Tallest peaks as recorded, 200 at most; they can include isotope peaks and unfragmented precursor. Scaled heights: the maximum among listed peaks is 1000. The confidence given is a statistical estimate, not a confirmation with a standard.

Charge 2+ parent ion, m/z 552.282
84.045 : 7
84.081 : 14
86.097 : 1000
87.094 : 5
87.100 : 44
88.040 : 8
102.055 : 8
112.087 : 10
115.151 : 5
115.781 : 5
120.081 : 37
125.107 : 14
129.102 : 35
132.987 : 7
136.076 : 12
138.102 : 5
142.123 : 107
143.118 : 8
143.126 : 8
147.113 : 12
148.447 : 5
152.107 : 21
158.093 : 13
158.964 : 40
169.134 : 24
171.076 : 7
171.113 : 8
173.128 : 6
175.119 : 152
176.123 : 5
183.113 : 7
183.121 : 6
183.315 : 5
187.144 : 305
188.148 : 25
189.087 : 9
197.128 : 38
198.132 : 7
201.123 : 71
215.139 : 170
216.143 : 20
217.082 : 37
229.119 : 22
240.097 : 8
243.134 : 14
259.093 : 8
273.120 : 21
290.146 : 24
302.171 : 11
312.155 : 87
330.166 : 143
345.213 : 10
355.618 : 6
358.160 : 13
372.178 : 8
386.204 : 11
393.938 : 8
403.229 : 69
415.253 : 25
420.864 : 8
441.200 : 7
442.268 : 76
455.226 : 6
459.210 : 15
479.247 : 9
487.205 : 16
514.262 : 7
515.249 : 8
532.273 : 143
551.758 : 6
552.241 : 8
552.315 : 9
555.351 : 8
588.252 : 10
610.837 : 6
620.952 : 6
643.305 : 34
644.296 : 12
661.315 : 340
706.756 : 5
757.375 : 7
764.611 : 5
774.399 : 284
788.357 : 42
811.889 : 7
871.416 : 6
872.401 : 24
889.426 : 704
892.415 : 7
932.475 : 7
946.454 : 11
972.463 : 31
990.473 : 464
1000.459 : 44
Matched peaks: 175.119 (y1); 290.146 (y2); 403.229 (y3); 532.273 (y4); 661.315 (y5); 774.399 (y6); 889.426 (y7); 990.473 (y8); 215.139 (b2); 330.166 (b3); 158.093 (y1-17); 273.120 (y2-17); 386.204 (y3-17); 514.262 (y4-18); 515.249 (y4-17); 643.305 (y5-18); 757.375 (y6-17); 871.416 (y7-18); 872.401 (y7-17); 972.463 (y8-18); 197.128 (b2-18); 312.155 (b3-18); 187.144 (a2); 302.171 (a3); 189.087 (int. TD-28); 201.123 (int. DI-28); 217.082 (int. TD); 229.119 (int. DI); 243.134 (int. IE); 259.093 (int. EE); 358.160 (int. DIE); 372.178 (int. IEE); 459.210 (int. TDIE); 487.205 (int. DIEE); 84.045 (imm. E-18); 86.097 (imm. L/I); 88.040 (imm. D); 102.055 (imm. E); 112.087 (imm. R-17); 87.100 (imm. L/I isotope); 176.123 (y1 isotope); 188.148 (a2 isotope); 198.132 (b2-18 isotope); 216.143 (b2 isotope)
Sequences that fit: {"ITDIEELDR": "99%"}
Elemental formula: C46H78N12O19
Calculated mass: 1102.5506 Da
Share of listed intensity explained: 85%
Backbone bonds with an ion: 8 of 8
From protein: ABC-1 domain-containing protein (NVIE_027970, A0A060HKN0)
Protein positions: 269-277
Organism: Nitrososphaera viennensis
Precursor neutral mass: 1102.549 Da
Order not shown by the fragments: none

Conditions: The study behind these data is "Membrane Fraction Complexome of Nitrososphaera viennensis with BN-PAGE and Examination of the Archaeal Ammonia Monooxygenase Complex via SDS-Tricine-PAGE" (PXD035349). The biological material was derived from Nitrososphaera viennensis EN76. Conditions of this sample: strain: EN76; material: membrane fraction; medium: freshwater medium with ammonium chloride and pyruvate; setting: continuous bioreactor culture; extract: n-dodecyl-beta-D-maltoside solubilised membrane proteins, gel bands. The digesting enzyme was trypsin. The mass spectrometer was Q Exactive HF. Note that fragments of known charge are reported as if singly charged.